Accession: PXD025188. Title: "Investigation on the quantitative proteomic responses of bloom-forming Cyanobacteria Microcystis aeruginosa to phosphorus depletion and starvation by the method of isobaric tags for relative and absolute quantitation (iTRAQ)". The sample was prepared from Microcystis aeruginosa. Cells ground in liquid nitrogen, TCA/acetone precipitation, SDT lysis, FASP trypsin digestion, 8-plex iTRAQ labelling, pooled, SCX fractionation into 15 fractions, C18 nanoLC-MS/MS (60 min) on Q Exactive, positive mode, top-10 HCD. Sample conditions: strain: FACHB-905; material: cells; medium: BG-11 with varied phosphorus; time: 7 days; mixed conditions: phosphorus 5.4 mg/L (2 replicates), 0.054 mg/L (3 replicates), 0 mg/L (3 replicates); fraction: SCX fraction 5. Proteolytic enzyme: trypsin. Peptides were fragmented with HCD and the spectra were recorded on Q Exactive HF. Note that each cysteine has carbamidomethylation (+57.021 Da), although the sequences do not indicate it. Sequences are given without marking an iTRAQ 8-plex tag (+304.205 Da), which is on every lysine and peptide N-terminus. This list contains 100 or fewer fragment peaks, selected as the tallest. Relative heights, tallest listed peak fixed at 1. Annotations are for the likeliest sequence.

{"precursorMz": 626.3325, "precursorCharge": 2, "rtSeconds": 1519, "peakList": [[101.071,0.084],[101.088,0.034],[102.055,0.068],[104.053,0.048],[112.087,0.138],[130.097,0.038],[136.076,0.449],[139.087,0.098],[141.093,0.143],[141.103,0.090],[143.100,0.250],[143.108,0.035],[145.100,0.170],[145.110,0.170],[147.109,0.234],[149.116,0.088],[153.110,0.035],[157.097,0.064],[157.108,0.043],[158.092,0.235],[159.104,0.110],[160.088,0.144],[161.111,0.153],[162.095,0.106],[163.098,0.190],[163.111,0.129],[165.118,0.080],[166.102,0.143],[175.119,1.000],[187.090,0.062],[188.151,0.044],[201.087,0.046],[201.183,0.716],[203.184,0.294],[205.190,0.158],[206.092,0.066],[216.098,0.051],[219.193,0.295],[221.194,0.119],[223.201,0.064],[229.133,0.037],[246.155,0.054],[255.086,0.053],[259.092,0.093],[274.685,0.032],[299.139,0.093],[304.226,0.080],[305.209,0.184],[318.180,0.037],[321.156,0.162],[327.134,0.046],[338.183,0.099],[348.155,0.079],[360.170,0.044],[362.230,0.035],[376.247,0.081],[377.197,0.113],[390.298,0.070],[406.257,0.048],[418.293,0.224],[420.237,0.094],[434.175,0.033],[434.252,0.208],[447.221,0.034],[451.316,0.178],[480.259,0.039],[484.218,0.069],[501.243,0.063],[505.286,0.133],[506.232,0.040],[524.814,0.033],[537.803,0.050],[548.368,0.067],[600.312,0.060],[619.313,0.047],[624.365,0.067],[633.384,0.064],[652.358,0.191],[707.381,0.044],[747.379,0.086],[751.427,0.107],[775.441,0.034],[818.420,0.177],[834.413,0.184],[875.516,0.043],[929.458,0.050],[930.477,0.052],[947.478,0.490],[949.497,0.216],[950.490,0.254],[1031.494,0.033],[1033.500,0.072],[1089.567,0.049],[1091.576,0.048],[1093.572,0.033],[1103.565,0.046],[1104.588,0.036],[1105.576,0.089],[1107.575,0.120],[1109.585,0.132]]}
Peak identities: y1 175.119 | Imm-Y 136.076 | y1-NH3 158.092 | b1 434.252 | b3 652.358 | intact tag 305.209 | y6 818.420 | y2-NH3 321.156 | Imm-R-NH3 112.087 | b2 505.286 | b4 751.427 | y2 338.183 | y5 747.379 | y3-NH3 484.218 | Imm-E 102.055 | a3 624.365 | y3 501.243 | y4 600.312 | a1 406.257 | y1-H2O 157.108 | int. AFV 318.180
Ranked matches:
1. EAFVYYR [probable, 90%]
PTMs: only the fixed ones; Elemental formula: C53[13C]7H86N13[15N]O15; Calculated mass: 1250.6602 Da; Precursor mass error: -7.8 ppm; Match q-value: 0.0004; Neutral mass: 1250.650 Da